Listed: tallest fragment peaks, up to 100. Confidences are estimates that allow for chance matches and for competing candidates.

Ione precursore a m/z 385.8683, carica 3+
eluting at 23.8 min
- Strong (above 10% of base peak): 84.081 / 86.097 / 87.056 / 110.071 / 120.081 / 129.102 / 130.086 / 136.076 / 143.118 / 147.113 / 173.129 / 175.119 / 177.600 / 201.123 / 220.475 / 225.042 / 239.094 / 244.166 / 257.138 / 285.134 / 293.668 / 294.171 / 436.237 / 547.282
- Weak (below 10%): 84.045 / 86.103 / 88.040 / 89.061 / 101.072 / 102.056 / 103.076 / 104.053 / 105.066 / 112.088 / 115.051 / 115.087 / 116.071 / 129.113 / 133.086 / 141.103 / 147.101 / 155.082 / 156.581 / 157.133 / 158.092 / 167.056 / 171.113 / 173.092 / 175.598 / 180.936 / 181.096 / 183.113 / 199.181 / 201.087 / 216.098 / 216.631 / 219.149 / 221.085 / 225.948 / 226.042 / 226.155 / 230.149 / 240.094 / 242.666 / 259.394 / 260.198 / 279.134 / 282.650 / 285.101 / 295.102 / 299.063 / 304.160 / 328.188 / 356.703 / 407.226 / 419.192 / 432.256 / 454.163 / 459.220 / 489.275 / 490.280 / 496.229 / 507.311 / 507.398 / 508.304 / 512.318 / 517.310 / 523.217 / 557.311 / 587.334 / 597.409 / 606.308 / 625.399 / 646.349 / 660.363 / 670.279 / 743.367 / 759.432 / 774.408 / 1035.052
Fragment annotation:
| m/z | ion |
|---|---|
| 147.113 | y1 |
| 432.256 | y3 |
| 216.631 | y3^2+ |
| 547.282 | y4 |
| 660.363 | y5 |
| 774.408 | y6 |
| 436.237 | y7^2+ |
| 285.134 | b2 |
| 496.229 | b4 |
| 129.102 | y1-H2O |
| 130.086 | y1-NH3 |
| 257.138 | a2 |
| 84.045 | imm(E-H2O) |
| 84.081 | imm(K-NH3) |
| 86.097 | imm(L/I) |
| 87.056 | imm(N) |
| 88.040 | imm(D) |
| 102.056 | imm(E) |
| 110.071 | imm(H) |
| 112.088 | imm(R-NH3) |
| 120.081 | imm(F) |
| 129.113 | imm(R) |
Call: HFPNIDREK
Confidence in the match: 99%
Alternatives: -
Mods: none
Chemical formula: C51H78N16O15
Theoretical neutral mass: 1154.5833 Da
Error: -0.2 ppm
Protein's organism: Homo sapiens
Measured neutral mass: 1154.583 Da
Order not fixed by the main ion series: H1-F2, R7-E8

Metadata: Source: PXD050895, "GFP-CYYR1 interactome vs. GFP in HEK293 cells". organism=Homo sapiens. Sample conditions: strain: HEK293; material: cell lysate; extract: GFP-Trap affinity pull-down. Proteolysis: trypsin. Fragment spectra were generated by HCD and measured on Q Exactive HF-X.